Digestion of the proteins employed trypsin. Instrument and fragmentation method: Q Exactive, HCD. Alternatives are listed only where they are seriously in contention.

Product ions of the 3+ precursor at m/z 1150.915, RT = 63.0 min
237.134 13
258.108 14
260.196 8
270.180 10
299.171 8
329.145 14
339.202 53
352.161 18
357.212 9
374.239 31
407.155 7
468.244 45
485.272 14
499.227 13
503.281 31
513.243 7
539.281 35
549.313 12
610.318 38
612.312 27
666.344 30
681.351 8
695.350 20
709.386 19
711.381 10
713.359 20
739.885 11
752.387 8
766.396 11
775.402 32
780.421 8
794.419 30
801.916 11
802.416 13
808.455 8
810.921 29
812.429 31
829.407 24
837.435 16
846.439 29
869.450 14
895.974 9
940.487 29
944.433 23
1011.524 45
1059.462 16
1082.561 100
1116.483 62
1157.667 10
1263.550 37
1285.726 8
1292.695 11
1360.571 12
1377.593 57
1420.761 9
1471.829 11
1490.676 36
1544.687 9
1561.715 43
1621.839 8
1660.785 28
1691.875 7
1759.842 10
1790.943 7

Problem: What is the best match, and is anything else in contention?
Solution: {"VHDFLTVGAAAPLQEAAVVALNFGDDYYENLK": 0.99}

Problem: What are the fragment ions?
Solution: 260.196 [y2], 374.239 [y3], 503.281 [y4], 666.344 [y5], 829.407 [y6], 944.433 [y7], 1059.462 [y8], 1116.483 [y9], 1263.550 [y10], 1377.593 [y11], 1490.676 [y12], 1561.715 [y13], 1660.785 [y14], 1759.842 [y15], 237.134 [b2], 352.161 [b3], 499.227 [b4], 612.312 [b5], 713.359 [b6], 812.429 [b7], 869.450 [b8], 940.487 [b9], 1011.524 [b10], 1082.561 [b11], 1292.695 [b13], 1420.761 [b14], 775.402 [b15^2+], 810.921 [b16^2+], 1691.875 [b17], 846.439 [b17^2+], 1790.943 [b18], 895.974 [b18^2+], 357.212 [y3-NH3], 485.272 [y4-H2O], 1360.571 [y11-NH3], 1544.687 [y13-NH3], 695.350 [b6-H2O], 794.419 [b7-H2O], 766.396 [b15-H2O^2+], 801.916 [b16-H2O^2+], 837.435 [b17-H2O^2+], 258.108 [int QE], 270.180 [int AVV], 299.171 [int ALN], 329.145 [int QEA], 339.202 [int PLQ], 407.155 [int YEN], 468.244 [int PLQE], 513.243 [int HDFL], 539.281 [int PLQEA], 610.318 [int PLQEAA], 802.416 [b16-H2O^2+ 13C]

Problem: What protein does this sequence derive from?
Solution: Aminotransferase (Cthe_2793, A3DJ63, Acetivibrio thermocellus), residues 257 to 288.

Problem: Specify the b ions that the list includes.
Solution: b2, b3, b4, b5, b6, b7, b8, b9, b10, b11, b13, b14, b15, b16, b17 and b18.

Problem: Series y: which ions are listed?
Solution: y2, y3, y4, y5, y6, y7, y8, y9, y10, y11, y12, y13, y14 and y15.

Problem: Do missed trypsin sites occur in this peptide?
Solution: None were missed.